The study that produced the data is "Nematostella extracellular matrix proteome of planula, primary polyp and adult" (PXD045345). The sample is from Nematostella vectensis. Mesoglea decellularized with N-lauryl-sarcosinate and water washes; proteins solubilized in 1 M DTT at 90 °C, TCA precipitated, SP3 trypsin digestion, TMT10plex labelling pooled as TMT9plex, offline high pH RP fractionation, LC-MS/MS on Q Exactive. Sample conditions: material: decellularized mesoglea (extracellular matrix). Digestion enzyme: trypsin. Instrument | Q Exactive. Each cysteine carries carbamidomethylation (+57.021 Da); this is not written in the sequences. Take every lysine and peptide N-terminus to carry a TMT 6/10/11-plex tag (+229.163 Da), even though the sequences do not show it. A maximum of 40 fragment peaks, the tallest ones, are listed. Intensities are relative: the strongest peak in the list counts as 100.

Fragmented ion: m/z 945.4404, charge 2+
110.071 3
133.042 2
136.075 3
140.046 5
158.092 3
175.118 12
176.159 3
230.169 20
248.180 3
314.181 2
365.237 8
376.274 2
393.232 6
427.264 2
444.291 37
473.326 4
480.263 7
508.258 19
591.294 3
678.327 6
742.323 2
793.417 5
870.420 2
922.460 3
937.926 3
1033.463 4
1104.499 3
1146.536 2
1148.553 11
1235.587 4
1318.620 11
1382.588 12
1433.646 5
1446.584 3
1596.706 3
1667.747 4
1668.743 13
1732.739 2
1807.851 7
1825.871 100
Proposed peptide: YDM[Oxidation]SPEEAYDLGVR
Reliability: 0.99
PTMs: oxidation on M3; Chemical formula: C79[13C]4H125N18[15N]O29S; Monoisotopic mass: 1888.8716 Da; Precursor mass error: -2.8 ppm; Bond coverage: 8 of 13; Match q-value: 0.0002; Protein match: Proteasome subunit beta (NEMVEDRAFT_v1g173323, A7SQV3); Residues: 219-232; Order taken from the database: P5-E6, A8-D10, L11-V13
Fragment annotation: 175.118 y1 +R; 444.291 y4 +LGV; 793.417 y7 +AYD; 922.460 y8 +E; 1148.553 y10 +PE; 1235.587 y11 +S; 393.232 b1 +Y; 508.258 b2 +D; 742.323 b4 +M[Oxidation]S; 1446.584 b10; 158.092 y1-17; 314.181 y3-17; 427.264 y4-17; 1318.620 y12-64; 1433.646 y13-64; 591.294 b3-64; 678.327 b4-64; 1033.463 b7-64; 1104.499 b8-64; 1382.588 b10-64; 365.237 a1; 480.263 a2; 136.075 immonium Y; 230.169 intact tag